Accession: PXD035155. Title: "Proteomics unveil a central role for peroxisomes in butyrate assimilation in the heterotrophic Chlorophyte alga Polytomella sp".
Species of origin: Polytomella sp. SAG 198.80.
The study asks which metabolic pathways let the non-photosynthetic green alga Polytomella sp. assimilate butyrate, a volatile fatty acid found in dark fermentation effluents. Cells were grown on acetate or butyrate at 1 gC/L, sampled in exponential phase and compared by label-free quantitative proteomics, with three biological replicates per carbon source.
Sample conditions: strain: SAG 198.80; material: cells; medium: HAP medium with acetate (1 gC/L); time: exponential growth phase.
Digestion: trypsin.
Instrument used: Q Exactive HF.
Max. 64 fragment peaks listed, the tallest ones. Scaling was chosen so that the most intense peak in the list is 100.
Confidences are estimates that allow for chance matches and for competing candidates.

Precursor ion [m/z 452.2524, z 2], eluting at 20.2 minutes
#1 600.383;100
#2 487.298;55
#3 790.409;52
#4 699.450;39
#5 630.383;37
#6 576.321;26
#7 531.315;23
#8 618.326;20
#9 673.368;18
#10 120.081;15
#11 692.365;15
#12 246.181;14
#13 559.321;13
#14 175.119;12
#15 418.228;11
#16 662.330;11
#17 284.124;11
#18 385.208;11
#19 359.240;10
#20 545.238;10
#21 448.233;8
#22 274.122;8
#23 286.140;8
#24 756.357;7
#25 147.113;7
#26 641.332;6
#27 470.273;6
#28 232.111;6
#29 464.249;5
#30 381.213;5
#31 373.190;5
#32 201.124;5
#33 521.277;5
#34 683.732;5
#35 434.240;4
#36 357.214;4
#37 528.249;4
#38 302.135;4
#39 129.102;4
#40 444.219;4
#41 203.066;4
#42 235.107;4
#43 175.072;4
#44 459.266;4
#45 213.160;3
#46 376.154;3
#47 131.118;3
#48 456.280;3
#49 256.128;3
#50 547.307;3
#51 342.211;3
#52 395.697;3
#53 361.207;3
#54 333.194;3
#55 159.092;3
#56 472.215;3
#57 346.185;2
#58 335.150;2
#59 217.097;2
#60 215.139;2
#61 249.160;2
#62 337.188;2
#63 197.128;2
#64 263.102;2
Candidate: IC(cam)VLGDVK
P(correct): 0.99
Bond coverage: 7 of 7 | Neutral mass: 902.490 Da | Residues the ladder does not order: none
Ion assignments: 147.113 is y1 | 246.181 is y2 | 361.207 is y3 | 418.228 is y4 | 531.315 is y5 | 630.383 is y6 | 790.409 is y7 | 274.122 is b2 | 373.190 is b3 | 129.102 is y1-H2O | 286.140 is LGD internal | 385.208 is VLGD internal